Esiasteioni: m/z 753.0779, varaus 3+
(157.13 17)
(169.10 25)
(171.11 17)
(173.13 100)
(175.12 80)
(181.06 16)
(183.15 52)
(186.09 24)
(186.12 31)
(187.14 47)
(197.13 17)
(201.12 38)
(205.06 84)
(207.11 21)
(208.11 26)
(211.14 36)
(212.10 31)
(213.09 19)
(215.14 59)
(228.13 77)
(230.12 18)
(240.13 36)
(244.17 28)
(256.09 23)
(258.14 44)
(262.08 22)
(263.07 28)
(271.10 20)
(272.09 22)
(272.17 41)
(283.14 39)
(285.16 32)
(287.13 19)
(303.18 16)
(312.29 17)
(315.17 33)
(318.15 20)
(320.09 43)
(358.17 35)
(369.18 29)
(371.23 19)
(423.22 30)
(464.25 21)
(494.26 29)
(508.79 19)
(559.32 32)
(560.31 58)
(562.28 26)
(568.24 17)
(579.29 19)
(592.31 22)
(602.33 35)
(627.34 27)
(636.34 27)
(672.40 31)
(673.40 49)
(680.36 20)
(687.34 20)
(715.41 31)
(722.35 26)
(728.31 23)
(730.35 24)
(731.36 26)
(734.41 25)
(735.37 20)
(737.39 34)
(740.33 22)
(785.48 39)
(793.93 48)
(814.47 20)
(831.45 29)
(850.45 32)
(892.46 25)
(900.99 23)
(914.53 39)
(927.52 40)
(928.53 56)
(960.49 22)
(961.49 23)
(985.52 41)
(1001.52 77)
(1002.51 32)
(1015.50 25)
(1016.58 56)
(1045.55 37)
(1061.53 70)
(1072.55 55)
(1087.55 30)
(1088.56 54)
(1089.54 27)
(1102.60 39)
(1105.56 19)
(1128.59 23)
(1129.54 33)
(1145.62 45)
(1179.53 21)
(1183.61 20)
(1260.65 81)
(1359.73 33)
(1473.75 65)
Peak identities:
y(1): 175.12
y(2): 303.18
y(5): 560.31
y(6): 673.40
y(9): 1016.58
y(9)++: 508.79
y(10): 1145.62
y(11): 1260.65
y(12): 1359.73
y(12)++: 680.36
y(13): 1473.75
y(13)++: 737.39
y(14)++: 793.93
y(16)++: 900.99
b(4): 358.17
y(10)-NH3: 1128.59
b(3)-H2O: 283.14
internal-GVT-H2O: 240.13
internal-GVT: 258.14
internal-QGV: 285.16
internal-TQG: 287.13
internal-GVTL: 371.23
Best candidate: ATQGVTLINVDEGTK(cam)LSGLQR
Chance of being right: 70%

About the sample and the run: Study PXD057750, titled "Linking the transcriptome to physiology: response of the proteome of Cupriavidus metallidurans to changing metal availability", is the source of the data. The biological source of the sample is Cupriavidus metallidurans CH34. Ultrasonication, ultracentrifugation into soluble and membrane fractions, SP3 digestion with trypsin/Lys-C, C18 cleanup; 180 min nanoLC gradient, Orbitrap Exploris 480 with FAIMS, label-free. Sample details: medium: Tris-buffered mineral salt medium with sodium gluconate. Digest: trypsin. Instrument = Orbitrap Exploris 480; fragmentation = HCD.